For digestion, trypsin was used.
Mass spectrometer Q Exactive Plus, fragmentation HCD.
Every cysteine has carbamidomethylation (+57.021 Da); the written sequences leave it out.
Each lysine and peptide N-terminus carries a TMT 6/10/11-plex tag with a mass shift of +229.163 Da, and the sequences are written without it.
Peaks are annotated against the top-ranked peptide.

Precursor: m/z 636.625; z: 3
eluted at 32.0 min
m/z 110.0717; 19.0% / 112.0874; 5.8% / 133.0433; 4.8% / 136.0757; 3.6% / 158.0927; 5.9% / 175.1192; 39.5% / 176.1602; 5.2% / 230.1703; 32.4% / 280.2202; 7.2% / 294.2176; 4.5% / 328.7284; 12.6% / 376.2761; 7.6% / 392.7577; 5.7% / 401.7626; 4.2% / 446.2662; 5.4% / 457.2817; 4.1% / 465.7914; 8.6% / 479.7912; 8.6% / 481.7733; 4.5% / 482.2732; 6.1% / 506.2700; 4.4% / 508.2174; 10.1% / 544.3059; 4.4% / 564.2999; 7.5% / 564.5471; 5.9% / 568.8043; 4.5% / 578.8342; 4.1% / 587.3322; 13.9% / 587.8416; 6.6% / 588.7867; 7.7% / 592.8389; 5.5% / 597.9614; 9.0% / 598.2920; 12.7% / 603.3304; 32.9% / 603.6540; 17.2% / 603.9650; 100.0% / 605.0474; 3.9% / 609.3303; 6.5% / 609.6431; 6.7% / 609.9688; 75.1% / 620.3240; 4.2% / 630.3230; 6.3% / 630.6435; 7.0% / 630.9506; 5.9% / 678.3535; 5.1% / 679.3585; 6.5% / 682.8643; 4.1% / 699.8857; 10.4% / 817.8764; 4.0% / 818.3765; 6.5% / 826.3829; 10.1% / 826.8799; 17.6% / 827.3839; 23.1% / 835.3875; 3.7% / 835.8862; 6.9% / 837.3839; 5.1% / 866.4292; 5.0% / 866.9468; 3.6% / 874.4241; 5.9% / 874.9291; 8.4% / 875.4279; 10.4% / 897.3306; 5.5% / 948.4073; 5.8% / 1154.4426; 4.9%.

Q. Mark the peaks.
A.
R-NH3 immonium 112.0874
C(cam) immonium 133.0433
y(1)-NH3 158.0927
y(1) 175.1192
cleaved tag 230.1703
b(1)²⁺ 294.2176
b(2)-H3PO4²⁺ 328.7284
b(3)-H3PO4²⁺ 392.7577
b(4)-H3PO4²⁺ 457.2817
b(4)²⁺ 506.2700
precursor-H3PO4³⁺ 603.9650
precursor-NH3³⁺ 630.9506
y(6) 897.3306
y(8) 1154.4426

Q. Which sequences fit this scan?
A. KS(+79.97)QECLCCER (0.99)